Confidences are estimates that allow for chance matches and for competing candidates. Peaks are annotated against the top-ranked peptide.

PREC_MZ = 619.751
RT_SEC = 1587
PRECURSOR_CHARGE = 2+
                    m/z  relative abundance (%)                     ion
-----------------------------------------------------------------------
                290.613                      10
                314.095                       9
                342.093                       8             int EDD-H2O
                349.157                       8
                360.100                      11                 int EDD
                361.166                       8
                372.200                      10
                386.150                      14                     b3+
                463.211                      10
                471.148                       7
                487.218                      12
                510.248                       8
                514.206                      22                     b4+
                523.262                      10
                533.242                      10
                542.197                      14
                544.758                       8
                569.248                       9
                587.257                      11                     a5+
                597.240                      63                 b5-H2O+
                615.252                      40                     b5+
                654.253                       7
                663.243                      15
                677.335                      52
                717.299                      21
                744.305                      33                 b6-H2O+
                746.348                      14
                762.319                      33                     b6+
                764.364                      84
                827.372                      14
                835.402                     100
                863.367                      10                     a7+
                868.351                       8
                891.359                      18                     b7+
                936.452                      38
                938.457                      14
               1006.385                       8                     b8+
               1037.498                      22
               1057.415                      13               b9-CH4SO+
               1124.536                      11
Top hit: THM[+15.9949]QTFEDDV
Confidence: near certain, 99%
PTMs: oxidation on M3
Chemical formula: C51H75N13O21S
Cleavages seen: 6 of 9
Order taken from the database: T1-M3, D9-V10

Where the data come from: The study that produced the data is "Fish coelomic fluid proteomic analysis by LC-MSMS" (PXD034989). For digestion, trypsin was used. Recorded on timsTOF Pro.